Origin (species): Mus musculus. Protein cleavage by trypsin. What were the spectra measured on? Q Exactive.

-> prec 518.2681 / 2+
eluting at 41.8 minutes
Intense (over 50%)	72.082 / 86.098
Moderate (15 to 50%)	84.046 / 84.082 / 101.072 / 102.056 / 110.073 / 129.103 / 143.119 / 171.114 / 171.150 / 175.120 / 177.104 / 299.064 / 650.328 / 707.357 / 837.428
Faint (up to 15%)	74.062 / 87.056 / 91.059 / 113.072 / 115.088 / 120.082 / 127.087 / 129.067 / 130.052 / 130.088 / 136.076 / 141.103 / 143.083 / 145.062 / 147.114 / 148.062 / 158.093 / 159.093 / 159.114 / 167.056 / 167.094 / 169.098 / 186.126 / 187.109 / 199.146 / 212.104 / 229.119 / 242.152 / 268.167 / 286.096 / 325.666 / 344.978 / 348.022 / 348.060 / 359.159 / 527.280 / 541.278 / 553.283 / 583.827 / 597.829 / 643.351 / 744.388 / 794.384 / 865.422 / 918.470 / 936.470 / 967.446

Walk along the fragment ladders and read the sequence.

At charge 2+, a precursor m/z of 518.2681 gives a neutral mass of 1034.522 Da.

In the y series, reading runs from the C-terminus and begins at water plus a proton (19.018):
y1 175.120: +156.102 = R
y(n) 553.283: +378.163 = an open gap
y(n) 650.328: +97.045 = P
y(n) 707.357: +57.029 = G
y(n) 794.384: +87.027 = S
y(n) 865.422: +71.038 = A
y(n) 936.470: +71.048 = A
From the last y ion to the intact peptide (MH+): 99.06 = V

b series read N-terminus first; origin at a proton (1.007):
b2 171.114: +170.107 = perhaps A + V, or G + L/I (order unknown)
b3 242.152: +71.038 = A

Reading, N- to C-terminus: VAASGP[gap 378.163]R (unresolved stretches are given as masses).

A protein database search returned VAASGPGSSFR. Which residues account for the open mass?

378.163: GSSF, 378.154 by calculation
Total: 1034.515 Da calculated, 1034.522 Da from the precursor.

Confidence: confident
What each peak is: {"imm(V)": 72.082, "b2": 171.114, "a2": 143.119, "y1": 175.120, "y6": 650.328, "y7": 707.357, "y8": 794.384, "y9": 865.422, "imm(F)": 120.082, "b3": 242.152, "y1-NH3": 158.093, "y6++": 325.666, "y10": 936.470, "y5": 553.283, "internal GPG": 212.104}